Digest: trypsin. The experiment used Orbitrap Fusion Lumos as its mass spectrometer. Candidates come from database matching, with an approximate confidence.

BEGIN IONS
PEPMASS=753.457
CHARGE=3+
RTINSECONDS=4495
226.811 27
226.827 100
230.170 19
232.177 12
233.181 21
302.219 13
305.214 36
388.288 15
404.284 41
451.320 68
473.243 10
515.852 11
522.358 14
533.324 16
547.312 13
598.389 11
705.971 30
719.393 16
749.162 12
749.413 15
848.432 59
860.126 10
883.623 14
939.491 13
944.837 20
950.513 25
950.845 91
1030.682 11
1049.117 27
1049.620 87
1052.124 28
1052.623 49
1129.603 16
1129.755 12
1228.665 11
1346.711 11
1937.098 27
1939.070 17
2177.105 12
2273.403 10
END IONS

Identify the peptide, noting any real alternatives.
(tmtpro)-VQ(deam)GEEPLAVFK(tmtpro)K(tmtpro) (confidence 0.99)

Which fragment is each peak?
* 451.32 = y(1)
* 883.62 = y(2)
* 1030.68 = y(3)
* 515.85 = y(3) 2+
* 1129.76 = y(4)
* 705.97 = y(7) 2+
* 404.28 = b(1)
* 533.32 = b(2)
* 719.39 = b(4)
* 848.43 = b(5)
* 1129.60 = b(8)
* 1228.67 = b(9)
* 305.21 = whole tag

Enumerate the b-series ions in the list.
b1, b2, b4, b5, b8 and b9.

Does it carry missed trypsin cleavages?
The missed-cleavage count is 1, with no cut after K11.

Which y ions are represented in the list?
y1, y2, y3, y4 and y7.

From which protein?
Small ribosomal subunit protein uS7 (rpsG, Q6MJ12), residues 54 to 65.